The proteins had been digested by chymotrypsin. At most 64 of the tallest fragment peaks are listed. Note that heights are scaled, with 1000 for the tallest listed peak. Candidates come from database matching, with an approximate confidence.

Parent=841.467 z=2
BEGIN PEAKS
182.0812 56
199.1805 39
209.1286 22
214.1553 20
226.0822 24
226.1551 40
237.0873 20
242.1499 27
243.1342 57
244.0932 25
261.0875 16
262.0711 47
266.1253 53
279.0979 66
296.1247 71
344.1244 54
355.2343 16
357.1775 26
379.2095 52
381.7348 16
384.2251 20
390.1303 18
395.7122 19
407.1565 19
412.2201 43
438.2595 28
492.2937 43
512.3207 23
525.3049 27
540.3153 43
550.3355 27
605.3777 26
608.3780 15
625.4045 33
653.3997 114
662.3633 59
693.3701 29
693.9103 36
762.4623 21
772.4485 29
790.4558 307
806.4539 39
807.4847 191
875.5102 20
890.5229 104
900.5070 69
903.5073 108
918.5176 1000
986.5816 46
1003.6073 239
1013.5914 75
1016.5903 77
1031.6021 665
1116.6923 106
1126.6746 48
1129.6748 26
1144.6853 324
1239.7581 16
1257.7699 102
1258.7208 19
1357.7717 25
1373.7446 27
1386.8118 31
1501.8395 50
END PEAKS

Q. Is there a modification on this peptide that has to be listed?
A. No, none to report.

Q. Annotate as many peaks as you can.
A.
182.0812,y1
209.1286,b2-NH3
214.1553,internal QI-CO
226.0822,internal EN-H2O
226.1551,b2
242.1499,internal QI
243.1342,internal LE
244.0932,internal EN
266.1253,internal HQ
279.0979,y2-NH3
296.1247,y2
355.2343,internal QII
357.1775,internal LEN
379.2095,internal IHQ
407.1565,y3-H2O
412.2201,internal PGSGI
492.2937,internal IIHQ
512.3207,a6
525.3049,internal PGSGII
540.3153,b6
625.4045,a7
653.3997,b7
693.9103,b13²⁺
762.4623,a8
772.4485,b8-H2O
790.4558,b8
890.5229,a9
900.5070,b9-H2O
918.5176,b9
1003.6073,a10
1013.5914,b10-H2O
1031.6021,b10
1116.6923,a11
1126.6746,b11-H2O
1144.6853,b11
1239.7581,b12-H2O
1257.7699,b12
1386.8118,b13

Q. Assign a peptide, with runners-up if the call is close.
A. KPGSGIIHQIILENY (firm)

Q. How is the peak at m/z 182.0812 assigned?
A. The peak at m/z 182.0812 is assigned to y1, which represents the last residue (Y), charge 1+.

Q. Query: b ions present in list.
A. b2, b6, b7, b8, b9, b10, b11, b12 and b13.